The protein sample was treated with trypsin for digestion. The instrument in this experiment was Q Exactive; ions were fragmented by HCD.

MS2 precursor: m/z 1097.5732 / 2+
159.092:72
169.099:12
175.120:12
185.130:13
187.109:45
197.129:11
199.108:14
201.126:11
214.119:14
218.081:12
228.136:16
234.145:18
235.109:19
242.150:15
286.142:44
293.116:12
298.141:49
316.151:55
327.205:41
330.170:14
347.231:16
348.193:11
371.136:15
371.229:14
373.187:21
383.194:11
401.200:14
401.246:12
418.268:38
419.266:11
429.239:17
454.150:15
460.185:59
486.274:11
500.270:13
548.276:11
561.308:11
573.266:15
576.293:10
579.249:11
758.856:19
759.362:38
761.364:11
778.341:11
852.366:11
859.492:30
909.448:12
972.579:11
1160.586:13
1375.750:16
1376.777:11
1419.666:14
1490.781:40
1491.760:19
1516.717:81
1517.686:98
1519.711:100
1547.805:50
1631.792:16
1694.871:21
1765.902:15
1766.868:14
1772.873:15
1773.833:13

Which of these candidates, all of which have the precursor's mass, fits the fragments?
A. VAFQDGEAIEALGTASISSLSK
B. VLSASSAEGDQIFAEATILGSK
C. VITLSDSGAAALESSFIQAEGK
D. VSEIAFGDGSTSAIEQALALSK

Select D (VSEIAFGDGSTSAIEQALALSK).

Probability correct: 99%
Interpreted peaks: b2-H2O (169.10); b2 (187.11); y2 (234.15); b3-H2O (298.14); b3 (316.15); int SEI (330.17); y3 (347.23); y4-NH3 (401.25); y4 (418.27); b4 (429.24); b5 (500.27); y8 (859.49); y9 (972.58); y14 (1375.75); y15 (1490.78); y16 (1547.81); y17 (1694.87); y18 (1765.90)